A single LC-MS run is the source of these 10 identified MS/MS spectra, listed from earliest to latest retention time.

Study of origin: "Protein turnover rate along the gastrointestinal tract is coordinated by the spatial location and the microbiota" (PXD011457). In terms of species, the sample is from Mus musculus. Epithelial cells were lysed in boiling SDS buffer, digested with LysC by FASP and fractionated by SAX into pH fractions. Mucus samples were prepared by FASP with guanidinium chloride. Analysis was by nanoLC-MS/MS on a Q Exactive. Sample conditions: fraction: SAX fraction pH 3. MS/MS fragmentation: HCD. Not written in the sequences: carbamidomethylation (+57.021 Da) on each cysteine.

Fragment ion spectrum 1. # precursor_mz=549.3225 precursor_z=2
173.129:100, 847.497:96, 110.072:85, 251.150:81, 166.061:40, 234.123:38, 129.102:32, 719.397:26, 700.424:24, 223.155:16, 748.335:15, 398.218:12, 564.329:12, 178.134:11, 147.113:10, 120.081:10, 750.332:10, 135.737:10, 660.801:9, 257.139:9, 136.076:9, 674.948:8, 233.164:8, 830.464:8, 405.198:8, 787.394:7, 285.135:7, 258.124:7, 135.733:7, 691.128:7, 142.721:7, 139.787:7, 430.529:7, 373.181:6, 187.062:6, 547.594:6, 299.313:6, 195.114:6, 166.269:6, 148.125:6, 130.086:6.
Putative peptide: LHFIFRHK, 90%
PTMs: none
Formula: C54H80N16O9
Monoisotopic mass: 1096.6294 Da
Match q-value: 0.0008
Protein's organism: Mus musculus
Residues the ladder does not order: L1-H2, I4-H7
Matched peaks: 110.072 imm H, 120.081 imm F, 129.102 y_1-H2O+, 130.086 y_1-NH3+, 147.113 y_1+, 223.155 a_2+, 251.150 b_2+, 257.139 int. HF-CO, 285.135 int. HF, 398.218 b_3+, 564.329 int. FIFR, 700.424 y_5+, 830.464 y_6-NH3+, 847.497 y_6+

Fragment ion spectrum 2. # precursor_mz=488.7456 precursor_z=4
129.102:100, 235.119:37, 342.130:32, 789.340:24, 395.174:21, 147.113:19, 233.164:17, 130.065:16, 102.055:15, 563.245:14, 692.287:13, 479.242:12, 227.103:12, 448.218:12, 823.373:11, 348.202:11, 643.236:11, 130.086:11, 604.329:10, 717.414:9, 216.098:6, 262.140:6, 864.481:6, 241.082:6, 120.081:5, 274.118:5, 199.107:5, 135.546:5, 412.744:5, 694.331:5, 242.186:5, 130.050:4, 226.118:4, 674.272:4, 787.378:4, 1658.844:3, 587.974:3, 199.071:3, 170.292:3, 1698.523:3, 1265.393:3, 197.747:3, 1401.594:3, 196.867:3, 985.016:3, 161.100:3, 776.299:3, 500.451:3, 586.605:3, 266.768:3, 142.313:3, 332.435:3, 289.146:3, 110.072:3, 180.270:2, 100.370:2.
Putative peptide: IKPHLMSQEVPEDWDK, 90%
PTMs: none
Formula: C87H134N22O27S
Monoisotopic mass: 1950.9509 Da
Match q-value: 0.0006
Protein's organism: Mus musculus
Residues the ladder does not order: I1-K2, P3-V10
Matched peaks: 102.055 imm E, 110.072 imm H, 129.102 y_1-H2O+, 130.086 y_1-NH3+, 147.113 y_1+, 216.098 y_3-NH3++, 242.186 b_2+, 262.140 y_2+, 342.130 int. PED, 348.202 int. PHL, 395.174 y_6++, 448.218 y_3+, 479.242 int. PHLM, 563.245 y_4+, 643.236 int. PEDWD, 674.272 y_5-H2O+, 692.287 y_5+, 694.331 int. PHLMSQ, 789.340 y_6+

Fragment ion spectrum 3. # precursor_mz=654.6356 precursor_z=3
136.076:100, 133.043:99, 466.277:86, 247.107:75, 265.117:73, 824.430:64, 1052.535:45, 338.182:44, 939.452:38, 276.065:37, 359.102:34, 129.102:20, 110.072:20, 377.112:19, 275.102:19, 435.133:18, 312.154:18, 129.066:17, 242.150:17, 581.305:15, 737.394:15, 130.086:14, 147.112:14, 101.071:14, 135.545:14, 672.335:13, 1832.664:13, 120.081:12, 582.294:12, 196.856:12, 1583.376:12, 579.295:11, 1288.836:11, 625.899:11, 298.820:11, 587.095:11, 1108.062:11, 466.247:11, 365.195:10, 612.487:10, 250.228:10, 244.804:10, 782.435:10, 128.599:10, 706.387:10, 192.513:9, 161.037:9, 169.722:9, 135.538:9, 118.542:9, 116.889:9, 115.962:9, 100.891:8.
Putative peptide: EYCDTLQLDSGVDYRK, 90%
PTMs: only the fixed ones
Formula: C83H128N22O31S
Monoisotopic mass: 1960.8837 Da
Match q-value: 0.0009
Protein's organism: Mus musculus
Residues the ladder does not order: E1-Q7, G11-V12, Y14-R15
Matched peaks: 101.071 imm Q, 129.102 y_1-H2O+, 130.086 y_1-NH3+, 133.043 imm C(cam), 136.076 imm Y, 147.112 y_1+, 242.150 int. LQ, 265.117 a_2+, 275.102 b_2-H2O+, 276.065 int. CD, 359.102 int. CDT-H2O, 377.112 int. CDT, 435.133 b_3-H2O+, 466.277 y_3+, 581.305 y_4+, 737.394 y_6+, 824.430 y_7+, 939.452 y_8+, 1052.535 y_9+

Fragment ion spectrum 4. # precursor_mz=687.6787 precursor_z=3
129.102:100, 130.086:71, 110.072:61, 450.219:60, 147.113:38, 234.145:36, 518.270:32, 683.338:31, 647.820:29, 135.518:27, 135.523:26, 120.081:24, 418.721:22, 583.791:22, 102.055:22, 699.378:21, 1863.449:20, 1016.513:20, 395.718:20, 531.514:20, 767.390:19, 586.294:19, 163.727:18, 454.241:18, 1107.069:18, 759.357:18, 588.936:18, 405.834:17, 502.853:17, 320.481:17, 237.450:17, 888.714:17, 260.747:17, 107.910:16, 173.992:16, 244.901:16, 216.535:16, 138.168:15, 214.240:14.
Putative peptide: ESVNRLHAQMQAFVSESK, 99%
PTMs: none
Formula: C87H141N27O29S
Monoisotopic mass: 2060.0109 Da
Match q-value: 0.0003
Protein's organism: Mus musculus
Residues the ladder does not order: E1-R5, F13-V14, S15-E16
Matched peaks: 102.055 a_1+, 110.072 imm H, 120.081 imm F, 129.102 y_1-H2O+, 130.086 y_1-NH3+, 147.113 y_1+, 234.145 y_2+, 418.721 b_7++, 450.219 y_4+, 454.241 b_8++, 518.270 b_9++, 583.791 b_10++, 586.294 b_5+, 647.820 b_11++, 683.338 b_12++, 699.378 b_6+, 767.390 y_7+

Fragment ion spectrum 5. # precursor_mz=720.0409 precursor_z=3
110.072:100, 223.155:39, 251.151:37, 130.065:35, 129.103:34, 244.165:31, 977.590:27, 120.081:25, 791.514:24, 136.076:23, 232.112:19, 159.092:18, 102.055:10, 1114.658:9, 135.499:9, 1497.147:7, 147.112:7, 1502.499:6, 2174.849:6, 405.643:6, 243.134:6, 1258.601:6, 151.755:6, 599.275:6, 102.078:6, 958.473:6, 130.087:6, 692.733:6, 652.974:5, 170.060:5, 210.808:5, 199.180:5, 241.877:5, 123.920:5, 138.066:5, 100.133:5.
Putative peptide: HLEEAFTSEHWLVRIYK, 90%
PTMs: none
Formula: C101H148N26O27
Monoisotopic mass: 2157.1007 Da
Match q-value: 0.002
Protein's organism: Mus musculus
Residues the ladder does not order: H1-L2, E3-E9, L12-Y16
Matched peaks: 102.055 imm E, 110.072 imm H, 120.081 imm F, 129.103 y_1-H2O+, 130.087 y_1-NH3+, 136.076 imm Y, 147.112 y_1+, 159.092 imm W, 223.155 a_2+, 243.134 int. LE, 251.151 b_2+, 791.514 y_6+, 977.590 y_7+, 1114.658 y_8+

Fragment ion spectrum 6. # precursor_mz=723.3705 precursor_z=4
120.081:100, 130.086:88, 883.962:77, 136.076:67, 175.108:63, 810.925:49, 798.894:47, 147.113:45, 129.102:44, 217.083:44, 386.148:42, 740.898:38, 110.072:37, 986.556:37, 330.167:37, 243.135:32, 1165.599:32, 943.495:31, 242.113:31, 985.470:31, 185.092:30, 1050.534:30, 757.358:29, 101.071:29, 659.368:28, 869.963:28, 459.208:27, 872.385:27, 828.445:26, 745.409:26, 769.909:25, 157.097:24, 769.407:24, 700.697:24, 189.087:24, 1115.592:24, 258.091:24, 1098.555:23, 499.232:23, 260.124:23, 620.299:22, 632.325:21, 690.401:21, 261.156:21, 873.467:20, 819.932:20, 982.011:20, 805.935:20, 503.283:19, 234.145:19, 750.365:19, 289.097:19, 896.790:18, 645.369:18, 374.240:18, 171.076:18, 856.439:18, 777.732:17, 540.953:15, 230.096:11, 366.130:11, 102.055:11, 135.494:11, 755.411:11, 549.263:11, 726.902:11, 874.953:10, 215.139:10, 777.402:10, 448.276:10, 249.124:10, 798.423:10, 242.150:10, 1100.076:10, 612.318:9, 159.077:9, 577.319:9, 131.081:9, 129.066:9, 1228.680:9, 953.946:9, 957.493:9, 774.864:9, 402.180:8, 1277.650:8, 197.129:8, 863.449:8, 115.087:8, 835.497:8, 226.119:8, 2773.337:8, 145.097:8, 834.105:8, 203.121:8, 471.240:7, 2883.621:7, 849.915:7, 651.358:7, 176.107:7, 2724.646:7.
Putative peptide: TTTSAVMVHCLRQKTEDELLETSLK, 90%
PTMs: only the fixed ones
Formula: C121H208N34O43S2
Monoisotopic mass: 2889.4576 Da
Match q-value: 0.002
Protein's organism: Mus musculus
Residues the ladder does not order: T3-S4, A5-V6, C10-K14, T15-L19, T22-L24
Matched peaks: 101.071 imm Q, 102.055 imm E, 110.072 imm H, 129.102 y_1-H2O+, 130.086 y_1-NH3+, 147.113 y_1+, 175.108 a_2+, 185.092 b_2-H2O+, 242.113 int. TSA-H2O, 260.124 int. TSA, 448.276 y_4+, 577.319 y_5+, 690.401 y_6+, 700.697 y_17+++, 777.402 y_19+++, 777.732 y_19+++ isotope, 798.894 b_14-NH3++, 834.105 y_21+++, 896.790 y_23+++, 982.011 y_16++, 1050.534 y_17++, 1100.076 y_18++, 1165.599 y_19++, 1277.650 y_11+

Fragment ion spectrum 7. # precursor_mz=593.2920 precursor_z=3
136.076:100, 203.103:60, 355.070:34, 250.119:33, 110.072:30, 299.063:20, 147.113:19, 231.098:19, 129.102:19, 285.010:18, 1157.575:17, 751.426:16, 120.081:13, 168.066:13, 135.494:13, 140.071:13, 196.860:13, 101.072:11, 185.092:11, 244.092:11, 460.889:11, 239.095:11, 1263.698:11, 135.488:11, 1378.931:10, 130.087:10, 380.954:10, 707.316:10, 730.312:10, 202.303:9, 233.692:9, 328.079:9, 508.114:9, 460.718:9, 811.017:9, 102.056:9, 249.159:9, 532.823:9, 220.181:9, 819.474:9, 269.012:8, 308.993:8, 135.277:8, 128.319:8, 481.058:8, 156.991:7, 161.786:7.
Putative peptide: TENYLGGEYFARMVK, 90%
PTMs: none
Formula: C80H120N20O24S
Monoisotopic mass: 1776.8505 Da
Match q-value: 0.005
Protein's organism: Mus musculus
Residues the ladder does not order: T1-E2, N3-L5, G6-Y9, F10-V14
Matched peaks: 102.056 imm E, 120.081 imm F, 129.102 y_1-H2O+, 130.087 y_1-NH3+, 136.076 imm Y, 147.113 y_1+, 203.103 a_2+, 231.098 b_2+, 244.092 int. GGE, 751.426 y_6+, 1157.575 y_10+

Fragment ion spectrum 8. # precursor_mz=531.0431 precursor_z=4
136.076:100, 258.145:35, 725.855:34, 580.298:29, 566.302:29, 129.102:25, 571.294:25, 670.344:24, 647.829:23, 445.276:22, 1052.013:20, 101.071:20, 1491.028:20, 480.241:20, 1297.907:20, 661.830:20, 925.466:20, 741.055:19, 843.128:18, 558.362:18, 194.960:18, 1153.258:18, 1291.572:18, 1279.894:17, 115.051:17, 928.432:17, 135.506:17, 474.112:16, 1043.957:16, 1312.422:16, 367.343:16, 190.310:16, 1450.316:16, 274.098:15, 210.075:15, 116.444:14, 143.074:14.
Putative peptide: EARMRVESLSYQLLGLQK, 90%
PTMs: none
Formula: C92H157N27O28S
Monoisotopic mass: 2120.1412 Da
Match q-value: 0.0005
Protein's organism: Mus musculus
Residues the ladder does not order: E1-S8, L9-S10, G15-K18
Matched peaks: 101.071 imm Q, 129.102 y_1-H2O+, 136.076 imm Y, 258.145 y_2-NH3+, 445.276 y_4+, 480.241 b_8++, 558.362 y_5+, 571.294 b_10-H2O++, 580.298 b_10++, 661.830 b_11++, 725.855 b_12++

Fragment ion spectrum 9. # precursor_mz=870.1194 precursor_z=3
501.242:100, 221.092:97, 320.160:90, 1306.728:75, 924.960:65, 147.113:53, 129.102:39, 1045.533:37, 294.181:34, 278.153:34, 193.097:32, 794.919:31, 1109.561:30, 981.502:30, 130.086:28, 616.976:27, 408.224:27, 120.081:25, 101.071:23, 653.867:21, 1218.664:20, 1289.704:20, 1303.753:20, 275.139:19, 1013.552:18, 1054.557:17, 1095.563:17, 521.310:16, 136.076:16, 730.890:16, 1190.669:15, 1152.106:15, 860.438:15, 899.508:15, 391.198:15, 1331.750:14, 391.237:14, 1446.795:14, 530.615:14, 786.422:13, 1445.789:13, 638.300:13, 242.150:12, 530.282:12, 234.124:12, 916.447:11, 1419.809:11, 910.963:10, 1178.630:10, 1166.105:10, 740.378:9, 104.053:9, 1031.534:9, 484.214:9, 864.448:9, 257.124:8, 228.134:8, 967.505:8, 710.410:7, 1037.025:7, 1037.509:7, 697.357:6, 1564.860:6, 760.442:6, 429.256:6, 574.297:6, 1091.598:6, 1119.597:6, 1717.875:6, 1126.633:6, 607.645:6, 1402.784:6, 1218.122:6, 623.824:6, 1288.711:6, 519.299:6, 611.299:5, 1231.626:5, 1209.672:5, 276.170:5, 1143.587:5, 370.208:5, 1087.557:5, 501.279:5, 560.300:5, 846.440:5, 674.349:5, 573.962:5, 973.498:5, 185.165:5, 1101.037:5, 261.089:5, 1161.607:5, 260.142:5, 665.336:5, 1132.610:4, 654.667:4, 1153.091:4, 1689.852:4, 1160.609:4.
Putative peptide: RTAGDHPGRAVQTLQMELQQIMK, 99%
PTMs: none
Formula: C109H186N36O34S2
Monoisotopic mass: 2607.3374 Da
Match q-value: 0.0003
Protein's organism: Mus musculus
Residues the ladder does not order: R1-D5, P7-Q12
Matched peaks: 101.071 imm Q, 104.053 imm M, 129.102 y_1-H2O+, 130.086 y_1-NH3+, 147.113 y_1+, 260.142 y_2-H2O+, 278.153 y_2+, 370.208 int. LQQ, 391.237 y_3+, 484.214 b_5-NH3+, 501.242 b_5+, 519.299 y_4+, 623.824 b_12++, 638.300 b_6+, 665.336 b_13-H2O++, 674.349 b_13++, 730.890 b_14++, 760.442 y_6+, 786.422 y_13-H2O++, 794.919 b_15++, 860.438 b_16++, 864.448 parent-NH3+++, 916.447 b_17-NH3++, 924.960 b_17++, 981.502 b_18++, 1037.025 b_19-NH3++, 1045.533 b_19++, 1054.557 y_18++, 1109.561 b_20++, 1166.105 b_21++, 1218.122 y_22-NH3++, 1231.626 b_22++
Looks chimeric with: GYVLPTARNFVINFK [z=2] - 221.092 b_2+, 294.181 y_2+, 320.160 b_3+, 408.224 y_3+, 521.310 y_4+, 1119.597 b_10+, 1209.672 y_10+, 1218.664 b_11+, 1306.728 y_11+, 1331.750 b_12+, 1419.809 y_12+, 1445.789 b_13+

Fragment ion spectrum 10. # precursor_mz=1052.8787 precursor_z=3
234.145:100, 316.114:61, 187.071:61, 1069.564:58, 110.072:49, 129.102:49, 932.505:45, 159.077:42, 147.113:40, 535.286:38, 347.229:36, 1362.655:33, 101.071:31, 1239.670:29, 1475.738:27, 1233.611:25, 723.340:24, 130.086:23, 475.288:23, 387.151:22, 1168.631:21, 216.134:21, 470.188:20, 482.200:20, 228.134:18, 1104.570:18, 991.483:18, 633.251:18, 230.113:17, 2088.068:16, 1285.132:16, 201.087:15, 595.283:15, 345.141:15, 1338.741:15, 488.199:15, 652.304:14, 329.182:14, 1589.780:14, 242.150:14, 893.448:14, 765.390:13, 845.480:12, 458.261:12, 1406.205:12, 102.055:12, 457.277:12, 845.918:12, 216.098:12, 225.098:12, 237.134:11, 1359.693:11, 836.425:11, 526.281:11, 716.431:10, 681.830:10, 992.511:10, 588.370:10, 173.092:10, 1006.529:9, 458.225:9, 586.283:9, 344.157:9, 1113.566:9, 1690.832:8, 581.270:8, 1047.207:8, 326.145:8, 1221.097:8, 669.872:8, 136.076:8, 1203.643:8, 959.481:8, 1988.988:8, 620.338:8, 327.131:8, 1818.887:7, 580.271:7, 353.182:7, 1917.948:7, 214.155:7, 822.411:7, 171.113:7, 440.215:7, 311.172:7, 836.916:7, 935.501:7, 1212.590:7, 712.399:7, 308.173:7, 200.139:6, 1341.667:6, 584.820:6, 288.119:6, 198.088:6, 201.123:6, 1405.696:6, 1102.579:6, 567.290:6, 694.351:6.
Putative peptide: DAEATYLARIEELNTQVAVHSEQIQISK, 99%
PTMs: none
Formula: C136H222N38O48
Monoisotopic mass: 3155.6099 Da
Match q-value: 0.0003
Protein's organism: Mus musculus
Residues the ladder does not order: D1-A2, Y6-R9
Matched peaks: 101.071 imm Q, 102.055 imm E, 110.072 imm H, 129.102 y_1-H2O+, 130.086 y_1-NH3+, 136.076 imm Y, 147.113 y_1+, 159.077 a_2+, 171.113 int. VA, 173.092 int. AT, 187.071 b_2+, 198.088 int. NT-H2O, 200.139 int. LN-CO, 201.087 int. AE, 201.123 int. IS, 214.155 int. QI-CO, 216.098 int. NT, 216.134 y_2-H2O+, 225.098 int. HS, 228.134 int. LN, 230.113 int. TQ, 234.145 y_2+, 237.134 int. VH, 242.150 int. QI, 288.119 a_3+, 308.173 int. AVH, 311.172 int. LNT-H2O, 316.114 b_3+, 326.145 int. NTQ-H2O, 327.131 int. SEQ-H2O, 329.182 int. LNT, 344.157 int. NTQ, 345.141 int. SEQ, 347.229 y_3+, 387.151 b_4+, 457.277 y_4-H2O+, 458.225 int. ELNT, 458.261 y_4-NH3+, 470.188 b_5-H2O+, 475.288 y_4+, 482.200 int. HSEQ, 488.199 b_5+, 526.281 y_9-H2O++, 535.286 y_9++, 584.820 y_10++, 588.370 y_5+, 620.338 y_11++, 633.251 b_6-H2O+, 669.872 y_12++, 681.830 b_12++, 716.431 y_6+, 836.916 b_15-H2O++, 845.480 y_7+, 845.918 b_15++, 932.505 y_8+, 959.481 b_17++, 991.483 b_9+, 1047.207 parent-NH3+++, 1069.564 y_9+, 1104.570 b_10+, 1168.631 y_10+, 1212.590 b_22-NH3++, 1221.097 b_22++, 1233.611 b_11+, 1239.670 y_11+, 1285.132 b_23++, 1338.741 y_12+, 1341.667 b_24++, 1362.655 b_12+, 1405.696 b_25++, 1406.205 b_25++ isotope, 1475.738 b_13+, 1589.780 b_14+, 1690.832 b_15+, 1818.887 b_16+, 1917.948 b_17+, 1988.988 b_18+, 2088.068 b_19+